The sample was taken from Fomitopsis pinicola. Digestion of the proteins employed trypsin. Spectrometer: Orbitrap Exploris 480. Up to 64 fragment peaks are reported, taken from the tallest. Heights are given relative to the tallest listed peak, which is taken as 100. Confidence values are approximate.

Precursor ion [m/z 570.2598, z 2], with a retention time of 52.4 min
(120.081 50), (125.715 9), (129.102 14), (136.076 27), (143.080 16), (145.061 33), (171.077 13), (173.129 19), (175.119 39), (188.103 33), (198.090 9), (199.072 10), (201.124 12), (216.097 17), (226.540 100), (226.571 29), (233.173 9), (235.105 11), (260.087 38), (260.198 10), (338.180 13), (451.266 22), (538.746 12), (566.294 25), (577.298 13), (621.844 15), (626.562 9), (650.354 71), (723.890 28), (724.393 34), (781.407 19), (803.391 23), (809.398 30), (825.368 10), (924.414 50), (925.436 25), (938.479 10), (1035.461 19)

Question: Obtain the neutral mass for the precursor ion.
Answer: Mass (neutral) 1138.505 Da, computed as (m/z − 1.00728) × 2.

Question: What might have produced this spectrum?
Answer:
1) NTDGWDIYR: 0.99

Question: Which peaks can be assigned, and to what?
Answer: immonium Y = 136.076; y1 = 175.119; a2 = 188.103; b2-H2O = 198.090; b2-NH3 = 199.072; b2 = 216.097; y2 = 338.180; y3 = 451.266; y4 = 566.294; y6 = 809.398; y7 = 924.414

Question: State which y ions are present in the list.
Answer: y1, y2, y3, y4, y6 and y7.